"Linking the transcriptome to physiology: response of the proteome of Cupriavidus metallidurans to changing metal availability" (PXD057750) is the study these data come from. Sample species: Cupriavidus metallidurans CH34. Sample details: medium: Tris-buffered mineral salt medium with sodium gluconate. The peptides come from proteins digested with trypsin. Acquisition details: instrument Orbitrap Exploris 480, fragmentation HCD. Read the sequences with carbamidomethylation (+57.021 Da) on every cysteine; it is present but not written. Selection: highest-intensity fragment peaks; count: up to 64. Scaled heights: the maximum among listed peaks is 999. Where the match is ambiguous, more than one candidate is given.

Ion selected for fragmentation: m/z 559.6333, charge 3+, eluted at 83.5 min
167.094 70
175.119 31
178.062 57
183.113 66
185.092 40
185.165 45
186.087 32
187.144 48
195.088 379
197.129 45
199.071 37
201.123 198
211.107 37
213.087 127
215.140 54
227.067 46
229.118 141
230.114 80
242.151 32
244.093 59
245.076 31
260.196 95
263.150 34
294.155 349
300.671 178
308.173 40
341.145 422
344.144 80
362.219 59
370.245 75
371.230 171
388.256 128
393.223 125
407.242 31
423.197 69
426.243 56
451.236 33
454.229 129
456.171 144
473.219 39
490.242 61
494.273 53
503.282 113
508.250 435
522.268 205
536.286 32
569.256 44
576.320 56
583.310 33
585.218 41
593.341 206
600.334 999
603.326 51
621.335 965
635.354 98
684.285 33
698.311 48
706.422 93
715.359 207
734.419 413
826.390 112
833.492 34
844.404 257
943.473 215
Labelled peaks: y2 (260.196); y3 (388.256); y4 (503.282); y5 (600.334); y5(2+) (300.671); y6 (715.359); y7 (844.404); y8 (943.473); b2 (195.088); b3 (294.155); b4 (393.223); b5 (508.250); b6 (621.335); b7 (734.419); b8 (833.492); y3-H2O (370.245); y3-NH3 (371.230); y5-NH3 (583.310); y7-H2O (826.390); y10-H2O(2+) (576.320); b5-H2O (490.242); b6-H2O (603.326); a2 (167.094); a6 (593.341); a7 (706.422); internal DP-CO (185.092); internal DL-CO (201.123); internal DP (213.087); internal ED-H2O (227.067); internal DL (229.118); internal QL (242.151); internal DQ (244.093); internal ED (245.076); internal PDQ (341.145); internal VED (344.144); internal PDQL (454.229); internal DPDQ (456.171)
Rank 1: GHVVDLIVEDPDQLK 99%
Modified residues: none | Mass error: -0.0 ppm | Explained intensity: 83% | Bonds covered: 12 of 14 | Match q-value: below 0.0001 | Species: Cupriavidus metallidurans